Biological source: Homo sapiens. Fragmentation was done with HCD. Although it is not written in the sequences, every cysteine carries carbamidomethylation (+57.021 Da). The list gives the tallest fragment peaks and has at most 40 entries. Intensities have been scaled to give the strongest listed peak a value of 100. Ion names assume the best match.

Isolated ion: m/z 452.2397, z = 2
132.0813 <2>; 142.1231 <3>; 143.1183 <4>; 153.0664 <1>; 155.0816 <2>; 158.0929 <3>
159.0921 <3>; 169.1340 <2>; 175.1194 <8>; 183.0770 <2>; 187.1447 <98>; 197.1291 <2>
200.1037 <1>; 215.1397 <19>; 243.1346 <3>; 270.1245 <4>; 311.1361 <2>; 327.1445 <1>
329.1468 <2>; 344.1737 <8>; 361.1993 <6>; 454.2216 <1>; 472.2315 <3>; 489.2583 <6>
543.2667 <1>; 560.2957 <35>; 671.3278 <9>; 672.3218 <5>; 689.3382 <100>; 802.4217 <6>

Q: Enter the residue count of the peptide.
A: 7 residues.

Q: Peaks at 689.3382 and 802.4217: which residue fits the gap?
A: The interval measures 113.0835 and matches leucine or isoleucine (L/I), residue mass 113.0841.

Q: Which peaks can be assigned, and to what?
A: 175.1194 (y1); 361.1993 (y2); 489.2583 (y3); 560.2957 (y4); 689.3382 (y5); 802.4217 (y6); 215.1397 (b2); 158.0929 (y1-NH3); 344.1737 (y2-NH3); 472.2315 (y3-NH3); 671.3278 (y5-H2O); 197.1291 (b2-H2O); 187.1447 (a2); 200.1037 (int(AQ)); 243.1346 (int(LE)); 311.1361 (int(EAQ-H2O)); 329.1468 (int(EAQ)); 159.0921 (W immonium)

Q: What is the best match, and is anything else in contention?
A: TLEAQWR
Posterior probability: 99%
Other contenders: none

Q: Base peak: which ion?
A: That peak, m/z 689.3382, is y5: the last 5 residues (EAQWR), charge 1+.

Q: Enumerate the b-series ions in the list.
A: b2.

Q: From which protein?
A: Protein FAM187B (FAM187B, Q17R55), residues 304 to 310.